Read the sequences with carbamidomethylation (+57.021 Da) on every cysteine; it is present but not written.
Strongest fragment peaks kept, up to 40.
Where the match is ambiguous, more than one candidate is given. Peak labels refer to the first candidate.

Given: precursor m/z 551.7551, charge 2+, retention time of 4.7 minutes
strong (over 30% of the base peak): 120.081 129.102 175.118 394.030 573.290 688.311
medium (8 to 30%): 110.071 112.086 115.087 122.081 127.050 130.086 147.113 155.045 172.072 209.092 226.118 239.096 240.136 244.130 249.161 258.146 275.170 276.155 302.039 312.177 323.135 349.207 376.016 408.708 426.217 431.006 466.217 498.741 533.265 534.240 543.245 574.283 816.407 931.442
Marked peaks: 110.071 is Imm-H | 112.086 is Imm-R-NH3 | 120.081 is Imm-F | 155.045 is b2-NH3 | 172.072 is b2 | 175.118 is y1 | 244.130 is int(DK) | 312.177 is y2 | 408.708 is y6 2+ | 426.217 is y3 | 466.217 is y7 2+ | 543.245 is precursor-NH3 2+ | 573.290 is y4 | 688.311 is y5 | 816.407 is y6 | 931.442 is y7
Proposed peptides:
- GNDKDFNHR (prob. 0.99)
Explained intensity: 45% | Bond coverage: 7 of 8 | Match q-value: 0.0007 | Measured neutral mass: 1101.496 Da

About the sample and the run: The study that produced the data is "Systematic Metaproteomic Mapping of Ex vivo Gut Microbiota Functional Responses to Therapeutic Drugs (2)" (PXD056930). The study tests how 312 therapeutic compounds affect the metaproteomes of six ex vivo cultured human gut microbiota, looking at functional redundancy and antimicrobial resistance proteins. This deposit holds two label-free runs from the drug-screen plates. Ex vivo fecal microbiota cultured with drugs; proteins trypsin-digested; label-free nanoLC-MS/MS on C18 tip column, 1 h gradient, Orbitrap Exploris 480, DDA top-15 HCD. Experimental condition: organism: human gut metagenome; material: feces (ex vivo cultured gut microbiota). Proteolysis was carried out with trypsin. The peptide ions were fragmented by HCD; the mass spectrometer was Orbitrap Exploris 480.